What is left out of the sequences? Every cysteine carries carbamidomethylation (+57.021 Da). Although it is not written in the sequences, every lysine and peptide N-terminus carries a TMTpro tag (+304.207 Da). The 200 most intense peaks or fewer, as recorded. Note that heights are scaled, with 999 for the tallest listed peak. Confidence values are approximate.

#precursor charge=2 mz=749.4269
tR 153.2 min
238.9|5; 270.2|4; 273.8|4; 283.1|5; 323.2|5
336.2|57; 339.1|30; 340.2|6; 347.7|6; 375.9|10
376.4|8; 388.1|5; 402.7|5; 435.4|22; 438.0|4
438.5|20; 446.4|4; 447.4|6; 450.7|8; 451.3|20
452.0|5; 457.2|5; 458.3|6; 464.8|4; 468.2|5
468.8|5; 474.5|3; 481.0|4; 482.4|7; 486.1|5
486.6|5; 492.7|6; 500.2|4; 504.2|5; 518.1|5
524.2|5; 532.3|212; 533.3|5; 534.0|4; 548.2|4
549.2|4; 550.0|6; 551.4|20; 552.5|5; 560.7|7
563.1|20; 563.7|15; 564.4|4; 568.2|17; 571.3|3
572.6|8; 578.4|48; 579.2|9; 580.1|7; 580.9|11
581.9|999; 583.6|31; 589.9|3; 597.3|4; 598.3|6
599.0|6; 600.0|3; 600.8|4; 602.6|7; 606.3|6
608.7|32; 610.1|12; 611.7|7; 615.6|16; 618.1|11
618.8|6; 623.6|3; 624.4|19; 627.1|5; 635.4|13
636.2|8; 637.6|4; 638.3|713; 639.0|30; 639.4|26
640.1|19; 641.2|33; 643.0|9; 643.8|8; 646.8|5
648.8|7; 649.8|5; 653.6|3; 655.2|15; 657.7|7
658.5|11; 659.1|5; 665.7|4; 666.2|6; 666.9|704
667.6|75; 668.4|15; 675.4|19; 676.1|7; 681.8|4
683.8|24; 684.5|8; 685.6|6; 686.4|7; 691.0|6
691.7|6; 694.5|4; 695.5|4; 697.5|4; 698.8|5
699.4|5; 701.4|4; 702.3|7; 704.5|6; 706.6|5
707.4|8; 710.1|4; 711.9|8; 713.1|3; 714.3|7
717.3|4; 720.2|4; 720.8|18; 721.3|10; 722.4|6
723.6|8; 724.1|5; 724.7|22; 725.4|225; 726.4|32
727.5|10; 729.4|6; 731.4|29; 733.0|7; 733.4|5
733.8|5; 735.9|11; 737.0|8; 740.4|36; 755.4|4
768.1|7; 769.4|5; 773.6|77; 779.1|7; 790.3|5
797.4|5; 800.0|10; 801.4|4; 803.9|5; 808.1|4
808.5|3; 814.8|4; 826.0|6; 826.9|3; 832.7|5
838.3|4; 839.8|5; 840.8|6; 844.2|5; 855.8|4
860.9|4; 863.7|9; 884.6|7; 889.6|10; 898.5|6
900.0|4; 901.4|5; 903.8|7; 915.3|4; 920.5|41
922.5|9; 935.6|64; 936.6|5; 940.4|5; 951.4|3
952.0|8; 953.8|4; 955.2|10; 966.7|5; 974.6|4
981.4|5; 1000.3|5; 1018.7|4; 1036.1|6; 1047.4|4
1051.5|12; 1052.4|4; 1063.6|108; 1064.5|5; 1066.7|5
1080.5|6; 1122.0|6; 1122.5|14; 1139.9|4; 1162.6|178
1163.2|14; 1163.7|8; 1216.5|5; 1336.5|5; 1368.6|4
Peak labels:
mz,ion
336.2,y3
435.4,y4
773.6,y7
920.5,y8
578.4,b3
725.4,b4
935.6,b6
1063.6,b7
1162.6,b8
740.4,prec-H2O²⁺
579.2,b3 M+1
726.4,b4 M+1
936.6,b6 M+1
1064.5,b7 M+1
Suggested sequence: AAMFPLQVLGF, 0.99
Theoretical neutral mass: 1496.8386 Da | Matched intensity: 18% | Protein: Pyridoxal kinase (Pdxk, Q8K183) | Termini: one end was not made by the enzyme | Residues the ladder does not order: A1-M3, P5-L6, L9-F11

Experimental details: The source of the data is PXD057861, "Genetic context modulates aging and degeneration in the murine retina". The sample under study is from Mus musculus. The sample: material: retina; mixed conditions: nine mouse strains at 4, 12 and 18 months, both sexes, plus pooled carrier channel. The protein sample was treated with trypsin for digestion. Measured on Orbitrap Eclipse (CID). Low-resolution MS/MS; allow 0.5 m/z on fragment masses.